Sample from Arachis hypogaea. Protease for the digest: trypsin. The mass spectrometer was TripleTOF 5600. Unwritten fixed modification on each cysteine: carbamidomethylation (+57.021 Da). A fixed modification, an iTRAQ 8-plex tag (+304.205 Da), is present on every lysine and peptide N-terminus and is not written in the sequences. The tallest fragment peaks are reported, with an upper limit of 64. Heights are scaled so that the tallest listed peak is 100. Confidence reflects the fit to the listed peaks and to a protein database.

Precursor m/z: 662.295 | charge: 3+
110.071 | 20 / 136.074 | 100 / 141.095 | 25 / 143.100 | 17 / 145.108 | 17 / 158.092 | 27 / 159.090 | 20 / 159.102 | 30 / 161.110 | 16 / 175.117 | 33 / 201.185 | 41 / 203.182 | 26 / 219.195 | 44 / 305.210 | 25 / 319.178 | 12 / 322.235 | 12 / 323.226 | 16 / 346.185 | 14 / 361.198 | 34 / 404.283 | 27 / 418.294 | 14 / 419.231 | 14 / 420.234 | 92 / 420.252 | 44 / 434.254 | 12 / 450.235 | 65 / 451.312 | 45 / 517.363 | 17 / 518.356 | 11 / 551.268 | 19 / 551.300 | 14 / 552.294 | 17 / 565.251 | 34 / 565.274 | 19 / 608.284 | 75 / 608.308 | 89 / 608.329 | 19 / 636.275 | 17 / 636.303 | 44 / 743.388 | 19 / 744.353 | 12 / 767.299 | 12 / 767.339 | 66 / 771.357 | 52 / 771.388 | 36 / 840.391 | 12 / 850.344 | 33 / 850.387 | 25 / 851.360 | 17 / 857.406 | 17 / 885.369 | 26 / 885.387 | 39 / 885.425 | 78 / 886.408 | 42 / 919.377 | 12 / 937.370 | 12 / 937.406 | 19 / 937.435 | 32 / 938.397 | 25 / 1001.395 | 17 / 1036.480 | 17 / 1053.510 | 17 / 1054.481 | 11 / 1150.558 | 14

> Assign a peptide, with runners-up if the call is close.
DMGYNVSM[+15.9949]MADSTSR 0.95; DMGYNVSMM[+15.9949]ADSTSR 0.05

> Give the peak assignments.
136.074  immonium Y
420.234  b1
608.308  b3
885.425  b5
767.339  y7
450.235  y4
771.357  b4
636.303  y6
565.251  y5
175.117  y1
158.092  y1-NH3
305.210  tag ion
937.406  y9-CH4SO
1001.395  y9
857.406  a5
1053.510  b7-H2O
1054.481  b7-NH3

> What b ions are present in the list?
b1, b3, b4 and b5.

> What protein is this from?
V-type proton ATPase catalytic subunit A (Ahy_A04g021649, A0A445DLJ6), residues 426 to 440.

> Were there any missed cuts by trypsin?
No missed sites.